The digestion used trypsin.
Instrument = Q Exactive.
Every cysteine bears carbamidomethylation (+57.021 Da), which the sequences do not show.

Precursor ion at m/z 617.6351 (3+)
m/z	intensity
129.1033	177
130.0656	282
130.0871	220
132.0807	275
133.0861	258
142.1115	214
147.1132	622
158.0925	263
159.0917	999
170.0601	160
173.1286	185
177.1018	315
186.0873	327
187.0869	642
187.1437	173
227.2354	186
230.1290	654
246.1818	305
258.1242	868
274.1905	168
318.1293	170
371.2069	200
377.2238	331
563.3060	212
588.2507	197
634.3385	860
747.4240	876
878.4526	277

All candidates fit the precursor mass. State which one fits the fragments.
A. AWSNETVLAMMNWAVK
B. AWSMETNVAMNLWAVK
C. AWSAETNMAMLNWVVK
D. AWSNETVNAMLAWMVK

The answer is D, AWSNETVNAMLAWMVK.

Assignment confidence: firm, 99%
Identified fragments: 147.1132 = y1, 246.1818 = y2, 377.2238 = y3, 563.3060 = y4, 634.3385 = y5, 747.4240 = y6, 258.1242 = b2, 129.1033 = y1-H2O, 130.0871 = y1-NH3, 230.1290 = a2, 158.0925 = internal NA-CO, 186.0873 = internal NA, 318.1293 = internal WM, 371.2069 = internal LAW, 159.0917 = imm(W)